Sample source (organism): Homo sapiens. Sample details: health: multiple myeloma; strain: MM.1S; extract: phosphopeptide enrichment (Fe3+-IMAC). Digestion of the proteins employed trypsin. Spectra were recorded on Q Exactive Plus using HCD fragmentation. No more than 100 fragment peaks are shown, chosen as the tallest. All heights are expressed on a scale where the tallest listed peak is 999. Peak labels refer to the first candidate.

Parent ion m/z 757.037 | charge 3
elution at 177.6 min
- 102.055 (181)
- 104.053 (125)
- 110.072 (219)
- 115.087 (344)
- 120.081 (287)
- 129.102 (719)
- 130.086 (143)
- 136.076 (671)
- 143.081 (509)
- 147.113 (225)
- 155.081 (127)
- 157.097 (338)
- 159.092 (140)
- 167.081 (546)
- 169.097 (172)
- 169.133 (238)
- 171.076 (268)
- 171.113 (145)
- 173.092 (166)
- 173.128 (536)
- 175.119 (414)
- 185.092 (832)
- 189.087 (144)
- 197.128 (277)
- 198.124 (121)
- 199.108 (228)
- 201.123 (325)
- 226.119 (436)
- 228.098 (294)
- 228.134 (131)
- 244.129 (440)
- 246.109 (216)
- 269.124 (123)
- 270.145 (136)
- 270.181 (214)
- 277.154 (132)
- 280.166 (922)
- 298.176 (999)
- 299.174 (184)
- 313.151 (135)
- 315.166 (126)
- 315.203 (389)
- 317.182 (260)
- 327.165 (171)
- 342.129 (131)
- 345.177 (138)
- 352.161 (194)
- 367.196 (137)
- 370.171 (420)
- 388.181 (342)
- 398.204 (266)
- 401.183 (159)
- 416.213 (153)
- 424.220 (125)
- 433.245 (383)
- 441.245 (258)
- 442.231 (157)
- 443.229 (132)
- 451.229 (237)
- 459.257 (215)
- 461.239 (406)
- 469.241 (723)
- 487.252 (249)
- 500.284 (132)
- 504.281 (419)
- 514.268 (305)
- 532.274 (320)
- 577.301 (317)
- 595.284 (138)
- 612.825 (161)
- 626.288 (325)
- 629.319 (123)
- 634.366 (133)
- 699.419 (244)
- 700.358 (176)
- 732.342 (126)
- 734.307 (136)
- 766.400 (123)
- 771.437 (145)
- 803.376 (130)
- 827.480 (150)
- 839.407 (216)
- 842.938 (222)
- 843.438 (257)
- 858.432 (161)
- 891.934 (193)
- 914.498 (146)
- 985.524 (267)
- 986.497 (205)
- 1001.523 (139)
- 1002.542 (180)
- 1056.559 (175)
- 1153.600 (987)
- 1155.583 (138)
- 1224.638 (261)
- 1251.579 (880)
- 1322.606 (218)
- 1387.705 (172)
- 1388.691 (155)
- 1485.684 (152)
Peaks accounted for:
* 147.11 = y1
* 315.20 = y3
* 595.28 = y5
* 732.34 = y6
* 803.38 = y7
* 1251.58 = y11
* 626.29 = y11++
* 1322.61 = y12
* 1485.68 = y13
* 891.93 = y16++
* 143.08 = b2
* 244.13 = b3
* 388.18 = b5
* 487.25 = b6
* 129.10 = y1-H2O
* 130.09 = y1-NH3
* 201.12 = y2-NH3
* 298.18 = y3-NH3
* 634.37 = y6-H3PO4
* 1056.56 = y10-H3PO4
* 1153.60 = y11-H3PO4
* 577.30 = y11-H3PO4++
* 1224.64 = y12-H3PO4
* 612.83 = y12-H3PO4++
* 1387.71 = y13-H3PO4
* 842.94 = y16-H3PO4++
* 226.12 = b3-H2O
* 313.15 = b4-H2O
* 370.17 = b5-H2O
* 469.24 = b6-H2O
* 766.40 = b9-H2O
* 115.09 = a2
* 459.26 = a6
* 155.08 = int(AT-H2O)
* 157.10 = int(GV)
* 167.08 = int(PS-H2O)
* 169.10 = int(AP)
* 169.13 = int(VP-CO)
* 171.08 = int(TS-H2O)
* 173.09 = int(AT)
* 185.09 = int(PS)
* 189.09 = int(TS)
* 197.13 = int(VP)
* 228.10 = int(TSG-H2O)
* 246.11 = int(TSG)
* 277.15 = int(IY)
* 345.18 = int(TSGV)
* 461.24 = int(PSIY)
* 532.27 = int(PSIYA)
* 110.07 = Imm-H
* 136.08 = Imm-Y
* 843.44 = y16-H3PO4++ isotope
Sequence: AATSGVPSIYAPSTYAHLS[+79.9663]PAK - firm
PTMs: phosphorylation on S19; Theoretical neutral mass: 2268.0828 Da; Explained intensity: 63%; Cleavages seen: 12 of 21; Precursor neutral mass: 2268.089 Da; Order not shown by the fragments: S4-G5, P7-I9, P12-Y15, L18-S19, P20-A21